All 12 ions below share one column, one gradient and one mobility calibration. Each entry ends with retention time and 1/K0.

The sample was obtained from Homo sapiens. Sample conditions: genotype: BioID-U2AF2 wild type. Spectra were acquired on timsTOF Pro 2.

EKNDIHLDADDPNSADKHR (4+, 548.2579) RT 26.5 min; 1/K0 = 0.881
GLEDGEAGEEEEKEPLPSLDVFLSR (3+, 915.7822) RT 87.8 min; 1/K0 = 1.005
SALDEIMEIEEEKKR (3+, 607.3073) RT 66.3 min; 1/K0 = 0.862
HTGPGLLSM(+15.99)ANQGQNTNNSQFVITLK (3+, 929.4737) RT 70.3 min; 1/K0 = 1.051
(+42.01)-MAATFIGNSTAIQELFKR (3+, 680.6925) RT 85.1 min; 1/K0 = 0.959
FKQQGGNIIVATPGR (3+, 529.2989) RT 43.7 min; 1/K0 = 0.844
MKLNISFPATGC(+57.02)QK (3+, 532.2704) RT 61.4 min; 1/K0 = 0.817
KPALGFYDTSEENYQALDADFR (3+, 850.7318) RT 77.3 min; 1/K0 = 0.989
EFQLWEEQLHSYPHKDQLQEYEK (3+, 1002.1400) RT 66.3 min; 1/K0 = 1.085
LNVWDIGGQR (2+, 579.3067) RT 66.3 min; 1/K0 = 0.905
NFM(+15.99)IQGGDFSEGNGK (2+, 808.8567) RT 56.0 min; 1/K0 = 1.052
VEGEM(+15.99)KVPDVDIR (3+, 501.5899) RT 46.9 min; 1/K0 = 0.850